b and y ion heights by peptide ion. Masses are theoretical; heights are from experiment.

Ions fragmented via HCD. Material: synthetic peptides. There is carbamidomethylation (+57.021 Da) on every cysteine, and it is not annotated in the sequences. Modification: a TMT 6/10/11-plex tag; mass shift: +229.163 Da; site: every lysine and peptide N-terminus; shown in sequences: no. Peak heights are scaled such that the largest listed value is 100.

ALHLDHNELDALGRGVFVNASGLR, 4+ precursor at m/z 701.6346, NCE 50
1159.606 2 "b8"
1044.563 2 "b17²⁺"
1030.563 3 "b7"
1019.563 12 "y10"
962.542 3 "y9"
887.484 2 "y17²⁺"
863.473 12 "y8"
779.461 28 "b5"
766.421 2 "y15²⁺"
716.405 8 "y7"
708.907 7 "y14²⁺"
694.362 5 "b10²⁺"
664.434 8 "b4"
617.337 10 "y6"
580.307 5 "b8²⁺"
551.350 45 "b3"
515.785 7 "b7²⁺"
503.294 5 "y5"
458.764 8 "b6²⁺"
432.257 3 "y4"
414.291 100 "b2"
390.234 13 "b5²⁺"
345.224 3 "y3"
301.207 87 "b1"
288.203 2 "y2"
276.179 10 "b3²⁺"
175.119 40 "y1"

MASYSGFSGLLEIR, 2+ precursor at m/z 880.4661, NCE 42
1399.722 10 "y13"
1328.684 13 "y12"
1241.652 7 "y11"
1230.603 8 "b10"
1117.519 29 "b9"
1078.589 11 "y10"
1060.497 12 "b8"
991.557 8 "y9"
973.465 17 "b7"
826.397 35 "b6"
787.467 9 "y7"
769.375 23 "b5"
700.435 10 "y6"
682.343 21 "b4"
530.330 7 "y4"
519.280 45 "b3"
432.248 42 "b2"
361.211 70 "b1"
288.203 100 "y2"
175.119 96 "y1"

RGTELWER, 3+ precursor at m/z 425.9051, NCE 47
890.437 3 "y7"
786.467 2 "b5"
732.367 2 "y5"
673.383 11 "b4"
603.325 9 "y4"
544.340 3 "b3"
490.241 23 "y3"
443.293 1 "b2"
393.737 5 "b5²⁺"
386.271 4 "b1"
337.195 58 "b4²⁺"
304.162 24 "y2"
272.674 7 "b3²⁺"
222.150 3 "b2²⁺"
193.639 14 "b1²⁺"
175.119 100 "y1"

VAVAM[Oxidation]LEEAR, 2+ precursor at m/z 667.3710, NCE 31
1159.623 6 "b9"
1088.586 14 "b8"
1005.503 23 "y9"
959.543 10 "b7"
934.466 9 "y8"
835.398 10 "y7"
830.501 8 "b6"
764.361 3 "y6"
717.417 15 "b5"
617.325 8 "y5"
570.381 25 "b4"
504.241 4 "y4"
499.344 33 "b3"
400.276 34 "b2"
375.199 27 "y3"
329.239 62 "b1"
246.156 100 "y2"
175.119 39 "y1"